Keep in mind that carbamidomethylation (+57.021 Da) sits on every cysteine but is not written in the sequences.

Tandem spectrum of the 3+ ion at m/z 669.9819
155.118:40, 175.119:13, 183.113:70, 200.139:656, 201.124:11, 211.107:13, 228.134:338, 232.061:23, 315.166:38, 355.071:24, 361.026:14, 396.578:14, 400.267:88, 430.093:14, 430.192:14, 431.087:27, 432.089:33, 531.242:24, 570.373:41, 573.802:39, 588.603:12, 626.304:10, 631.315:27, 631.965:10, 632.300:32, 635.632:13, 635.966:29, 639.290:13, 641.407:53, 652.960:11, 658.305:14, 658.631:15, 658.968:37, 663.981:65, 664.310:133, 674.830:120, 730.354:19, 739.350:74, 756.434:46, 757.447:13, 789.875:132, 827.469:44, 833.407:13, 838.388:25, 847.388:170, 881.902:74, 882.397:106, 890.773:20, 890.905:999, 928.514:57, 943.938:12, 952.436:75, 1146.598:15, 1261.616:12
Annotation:
| m/z | ion |
|---|---|
| 175.119 | y1 |
| 400.267 | y3 |
| 570.373 | y5 |
| 641.407 | y6 |
| 756.434 | y7 |
| 827.469 | y8 |
| 928.514 | y9 |
| 1146.598 | y11 |
| 573.802 | y11(2+) |
| 1261.616 | y12 |
| 631.315 | y12(2+) |
| 674.830 | y13(2+) |
| 739.350 | y14(2+) |
| 789.875 | y15(2+) |
| 847.388 | y16(2+) |
| 890.905 | y17(2+) |
| 631.965 | y18(3+) |
| 228.134 | b2 |
| 315.166 | b3 |
| 430.192 | b4 |
| 531.242 | b5 |
| 730.354 | y14-H2O(2+) |
| 838.388 | y16-H2O(2+) |
| 881.902 | y17-H2O(2+) |
| 882.397 | y17-NH3(2+) |
| 211.107 | b2-NH3 |
| 200.139 | a2 |
| 663.981 | precursor-H2O(3+) |
| 664.310 | precursor-NH3(3+) |
| 183.113 | int LS-H2O |
| 201.124 | int LS |
Likeliest peptide: NLSDTESDSMTADAGLPKR - 99%
Mods: none | Theoretical neutral mass: 2006.9215 Da | Precursor error: +1.2 ppm | Intensity explained: 87% | Observed mass: 2006.924 Da | Order not shown by the fragments: S9-M10, G15-L16, P17-K18

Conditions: The sample comes from Homo sapiens. Enzyme: trypsin. Precursors were fragmented using HCD.